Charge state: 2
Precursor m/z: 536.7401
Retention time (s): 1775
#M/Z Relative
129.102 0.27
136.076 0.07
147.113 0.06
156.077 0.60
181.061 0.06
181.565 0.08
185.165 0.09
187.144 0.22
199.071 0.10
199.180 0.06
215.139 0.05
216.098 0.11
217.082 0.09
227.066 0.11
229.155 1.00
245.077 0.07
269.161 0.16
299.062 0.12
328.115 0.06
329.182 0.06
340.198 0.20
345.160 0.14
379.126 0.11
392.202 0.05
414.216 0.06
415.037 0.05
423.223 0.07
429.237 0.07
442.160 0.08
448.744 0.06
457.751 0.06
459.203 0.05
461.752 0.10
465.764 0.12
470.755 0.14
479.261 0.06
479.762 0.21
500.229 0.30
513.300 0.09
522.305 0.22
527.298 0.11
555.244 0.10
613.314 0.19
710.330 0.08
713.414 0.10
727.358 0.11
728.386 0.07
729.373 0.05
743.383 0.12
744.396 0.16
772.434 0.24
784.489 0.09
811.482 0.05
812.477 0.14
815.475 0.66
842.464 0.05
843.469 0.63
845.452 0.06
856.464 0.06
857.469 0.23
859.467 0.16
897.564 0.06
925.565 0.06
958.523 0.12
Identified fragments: 156.077 y1; 500.229 y4; 340.198 y3; 613.314 y5; 269.161 y2; 345.160 internal-LC[+57.0215]A; 227.066 b2-18; 727.358 y6; 555.244 b5-18; 217.082 a2; 710.330 y6-17; 442.160 b4-18; 245.077 b2; 328.115 b3-18; 329.182 internal-TNL; 459.203 internal-NLC[+57.0215]A
First choice: EDTNLC[+57.0215]AIH
Reliability: 99%
Competing matches: none found
PTMs: carbamidomethylation on C6
Chemical formula: C43H69N13O17S
Precursor error: +0.1 ppm
Peptide ends: one end was not made by the enzyme
Stretches of unproven order: E1-D2

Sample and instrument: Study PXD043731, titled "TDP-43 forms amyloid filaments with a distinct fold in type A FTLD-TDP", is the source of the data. Organism: Homo sapiens. Digestion protease: chymotrypsin. MS2 spectra: HCD, acquired on Orbitrap Eclipse.